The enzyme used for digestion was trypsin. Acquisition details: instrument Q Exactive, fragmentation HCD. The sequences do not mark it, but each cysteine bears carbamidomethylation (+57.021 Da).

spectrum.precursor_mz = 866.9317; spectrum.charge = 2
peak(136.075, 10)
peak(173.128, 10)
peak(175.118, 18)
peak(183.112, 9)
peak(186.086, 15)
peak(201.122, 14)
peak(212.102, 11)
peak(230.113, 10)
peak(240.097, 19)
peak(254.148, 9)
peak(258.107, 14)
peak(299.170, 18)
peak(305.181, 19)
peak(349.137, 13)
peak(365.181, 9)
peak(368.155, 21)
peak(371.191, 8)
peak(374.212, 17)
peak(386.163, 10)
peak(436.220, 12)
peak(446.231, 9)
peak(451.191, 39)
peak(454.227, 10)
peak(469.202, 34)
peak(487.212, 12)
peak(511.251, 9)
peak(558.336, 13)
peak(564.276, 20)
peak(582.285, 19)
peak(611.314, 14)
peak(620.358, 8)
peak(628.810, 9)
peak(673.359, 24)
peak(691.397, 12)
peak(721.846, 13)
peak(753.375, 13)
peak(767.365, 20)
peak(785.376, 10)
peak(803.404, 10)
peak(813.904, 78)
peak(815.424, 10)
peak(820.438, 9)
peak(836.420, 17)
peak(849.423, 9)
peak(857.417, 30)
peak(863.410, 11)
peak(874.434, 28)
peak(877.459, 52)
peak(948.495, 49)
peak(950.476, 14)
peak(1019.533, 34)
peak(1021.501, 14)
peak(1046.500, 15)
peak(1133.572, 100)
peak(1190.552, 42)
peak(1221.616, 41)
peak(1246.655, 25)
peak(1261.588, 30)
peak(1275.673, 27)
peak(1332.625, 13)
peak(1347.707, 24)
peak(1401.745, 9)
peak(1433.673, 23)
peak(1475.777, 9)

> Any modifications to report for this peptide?
No modification to report.

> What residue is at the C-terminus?
K, lysine.

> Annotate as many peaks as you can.
305.181	y3+ +SAK
620.358	y6+ +TTL
691.397	y7+ +A
820.438	y8+ +E
877.459	y9+ +G
948.495	y10+ +A
1019.533	y11+ +A
1133.572	y12+ +N
1246.655	y13+ +I
1347.707	y14+ +T
258.107	b2+ +EQ
386.163	b3+ +Q
487.212	b4+ +T
785.376	b7+ +INA
201.122	y2-NH3+
803.404	y8-NH3+
240.097	b2-H2O+
368.155	b3-H2O+
469.202	b4-H2O+
582.285	b5-H2O+
767.365	b7-H2O+
230.113	a2+
186.086	int NA
299.170	int INA

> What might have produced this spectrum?
EQQTINAAGEATTLSAK
Probability correct: 90%